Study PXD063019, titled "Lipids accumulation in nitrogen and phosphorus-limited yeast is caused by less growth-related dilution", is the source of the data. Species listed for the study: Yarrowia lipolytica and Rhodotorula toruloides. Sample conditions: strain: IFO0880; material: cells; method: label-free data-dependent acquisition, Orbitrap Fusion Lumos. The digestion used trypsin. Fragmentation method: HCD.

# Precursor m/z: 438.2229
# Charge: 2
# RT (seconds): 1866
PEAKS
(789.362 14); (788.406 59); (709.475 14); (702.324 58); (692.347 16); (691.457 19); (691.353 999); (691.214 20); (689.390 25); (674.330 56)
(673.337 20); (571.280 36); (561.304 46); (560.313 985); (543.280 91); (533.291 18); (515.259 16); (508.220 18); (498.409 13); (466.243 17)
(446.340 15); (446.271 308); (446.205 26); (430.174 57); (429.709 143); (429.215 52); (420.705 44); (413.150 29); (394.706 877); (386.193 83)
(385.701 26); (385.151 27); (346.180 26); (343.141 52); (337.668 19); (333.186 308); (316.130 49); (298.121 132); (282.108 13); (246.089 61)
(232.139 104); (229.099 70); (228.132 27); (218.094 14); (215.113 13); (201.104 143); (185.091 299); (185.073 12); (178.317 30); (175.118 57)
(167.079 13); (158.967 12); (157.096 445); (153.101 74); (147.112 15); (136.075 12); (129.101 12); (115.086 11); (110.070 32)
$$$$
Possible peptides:
* SPMNLTGR 99%
Elemental formula: C35H62N12O12S
Matched intensity: 88%
Bond coverage: 7 of 7
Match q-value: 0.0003
Order taken from the database: none
Fragment annotation: a2 157.096 | b2-H2O 167.079 | y1 175.118 | b2 185.091 | int. PM-CO 201.104 | y2-NH3 215.113 | int. MN-CO 218.094 | int. NL 228.132 | int. PM 229.099 | y2 232.139 | int. MN 246.089 | b3-H2O 298.121 | b3 316.130 | y3 333.186 | y6-NH3++ 337.668 | int. PMN 343.141 | y6++ 346.180 | y7-H2O++ 385.701 | y7-NH3++ 386.193 | y7++ 394.706 | b4-NH3 413.150 | p-H2O++ 429.215 | p-NH3++ 429.709 | b4 430.174 | y4 446.271 | y5 560.313 | y6-H2O 673.337 | y6-NH3 674.330 | y6 691.353 | y7 788.406